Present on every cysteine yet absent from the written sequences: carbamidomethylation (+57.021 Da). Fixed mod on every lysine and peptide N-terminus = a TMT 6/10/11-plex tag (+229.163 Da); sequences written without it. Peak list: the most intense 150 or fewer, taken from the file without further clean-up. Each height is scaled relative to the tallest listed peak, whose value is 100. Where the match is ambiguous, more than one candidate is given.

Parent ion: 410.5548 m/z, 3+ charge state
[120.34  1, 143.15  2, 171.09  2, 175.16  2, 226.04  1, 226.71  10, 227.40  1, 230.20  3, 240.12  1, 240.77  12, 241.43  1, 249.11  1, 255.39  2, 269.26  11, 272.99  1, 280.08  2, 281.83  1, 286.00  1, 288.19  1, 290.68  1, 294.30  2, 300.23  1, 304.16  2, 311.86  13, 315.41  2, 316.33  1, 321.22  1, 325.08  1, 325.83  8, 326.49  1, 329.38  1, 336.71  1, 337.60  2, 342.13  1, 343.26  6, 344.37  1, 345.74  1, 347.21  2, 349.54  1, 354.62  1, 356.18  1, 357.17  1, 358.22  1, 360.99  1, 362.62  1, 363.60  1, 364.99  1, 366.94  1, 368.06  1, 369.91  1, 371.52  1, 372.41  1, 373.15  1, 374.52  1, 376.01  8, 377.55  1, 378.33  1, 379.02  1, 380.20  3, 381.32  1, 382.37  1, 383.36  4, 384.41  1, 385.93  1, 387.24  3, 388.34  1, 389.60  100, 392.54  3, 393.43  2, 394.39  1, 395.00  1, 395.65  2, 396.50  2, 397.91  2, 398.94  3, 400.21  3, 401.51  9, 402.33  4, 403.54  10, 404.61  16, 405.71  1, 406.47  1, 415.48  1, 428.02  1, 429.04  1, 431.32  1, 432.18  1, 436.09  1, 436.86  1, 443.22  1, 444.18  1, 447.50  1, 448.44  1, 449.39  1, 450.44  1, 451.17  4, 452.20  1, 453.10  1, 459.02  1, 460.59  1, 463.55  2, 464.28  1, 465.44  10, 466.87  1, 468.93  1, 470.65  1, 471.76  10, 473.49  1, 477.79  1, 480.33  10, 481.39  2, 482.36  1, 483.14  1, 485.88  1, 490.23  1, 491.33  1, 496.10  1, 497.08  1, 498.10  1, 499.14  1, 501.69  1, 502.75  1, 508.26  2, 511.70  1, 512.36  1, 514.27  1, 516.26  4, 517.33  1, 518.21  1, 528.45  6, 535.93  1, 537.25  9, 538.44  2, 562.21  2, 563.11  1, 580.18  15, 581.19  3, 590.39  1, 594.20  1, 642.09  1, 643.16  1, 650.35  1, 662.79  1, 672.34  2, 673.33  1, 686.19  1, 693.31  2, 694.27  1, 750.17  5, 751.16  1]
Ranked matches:
1. LHGLEM[Oxidation]ER 0.99
Mods: oxidation on M6 | Formula: C49[13C]4H89N14[15N]O16S | Calculated monoisotopic mass: 1228.6437 Da | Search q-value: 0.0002 | Protein's organism: Homo sapiens | Neutral mass: 1228.643 Da
Labelled peaks:
| m/z | ion |
|---|---|
| 175.16 | y1 |
| 451.17 | y3 |
| 580.18 | y4 |
| 693.31 | y5 |
| 750.17 | y6 |
| 376.01 | y6++ |
| 343.26 | b1 |
| 480.33 | b2 |
| 240.77 | b2++ |
| 537.25 | b3 |
| 269.26 | b3++ |
| 325.83 | b4++ |
| 528.45 | b7++ |
| 404.61 | prec-H2O+++ |
| 452.20 | y3 isotope |
| 481.39 | b2 isotope |
| 538.44 | b3 isotope |
| 581.19 | y4 isotope |
| 694.27 | y5 isotope |
| 751.16 | y6 isotope |

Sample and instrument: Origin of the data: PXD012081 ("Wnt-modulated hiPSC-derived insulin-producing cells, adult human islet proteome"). The biological source of the sample is Homo sapiens. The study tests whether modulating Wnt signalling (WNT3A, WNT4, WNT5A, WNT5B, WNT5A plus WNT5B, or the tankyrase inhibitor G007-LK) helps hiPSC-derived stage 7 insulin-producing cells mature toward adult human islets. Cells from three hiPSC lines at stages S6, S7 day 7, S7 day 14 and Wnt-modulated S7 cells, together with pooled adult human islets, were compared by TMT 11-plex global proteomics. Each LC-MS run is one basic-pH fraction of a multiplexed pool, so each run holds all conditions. The sample: run type: fraction series; material: hiPSC-derived pancreatic endocrine cells and adult pancreatic islets (mixed in TMT pool); extract: basic pH reversed-phase peptide fraction. Protein cleavage by trypsin. The peptide ions were fragmented by CID; the mass spectrometer was Orbitrap Fusion. Fragment tolerance: 0.5 m/z.